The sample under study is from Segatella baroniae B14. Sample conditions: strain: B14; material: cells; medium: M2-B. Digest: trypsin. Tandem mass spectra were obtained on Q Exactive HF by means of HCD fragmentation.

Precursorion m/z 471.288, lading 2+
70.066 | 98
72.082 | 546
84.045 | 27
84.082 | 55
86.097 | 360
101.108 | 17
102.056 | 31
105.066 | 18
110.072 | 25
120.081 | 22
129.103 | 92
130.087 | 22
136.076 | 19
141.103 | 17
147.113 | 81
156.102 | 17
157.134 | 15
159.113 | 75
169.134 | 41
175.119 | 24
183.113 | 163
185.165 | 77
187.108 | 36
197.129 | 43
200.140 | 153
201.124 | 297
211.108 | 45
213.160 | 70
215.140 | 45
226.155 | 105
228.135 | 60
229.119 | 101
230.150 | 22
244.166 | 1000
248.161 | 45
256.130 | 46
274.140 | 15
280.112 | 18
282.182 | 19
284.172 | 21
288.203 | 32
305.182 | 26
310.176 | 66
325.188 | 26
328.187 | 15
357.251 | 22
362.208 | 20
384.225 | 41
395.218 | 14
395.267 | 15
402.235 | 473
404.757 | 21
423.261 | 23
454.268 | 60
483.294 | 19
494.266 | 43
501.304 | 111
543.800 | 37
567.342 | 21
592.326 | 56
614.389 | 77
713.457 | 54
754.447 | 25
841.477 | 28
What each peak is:
mz,ion
147.113,y1
248.161,y2
305.182,y3
402.235,y4
501.304,y5
614.389,y6
713.457,y7
229.119,b2
328.187,b3
129.103,y1-H2O
130.087,y1-NH3
230.150,y2-H2O
384.225,y4-H2O
483.294,y5-H2O
211.108,b2-H2O
310.176,b3-H2O
423.261,b4-H2O
102.056,a1
201.124,a2
169.134,internal VP-CO
185.165,internal VL-CO
197.129,internal VP
213.160,internal VL
256.130,internal PGT
70.066,imm. P
72.082,imm. V
84.045,imm. E-H2O
84.082,imm. K-NH3
86.097,imm. L/I
101.108,imm. K
Putative peptide: EVVLVPGTK (secure, 99%)
Calculated mass: 940.5593 Da | Share of listed intensity explained: 57% | Order not shown by the fragments: E1-V2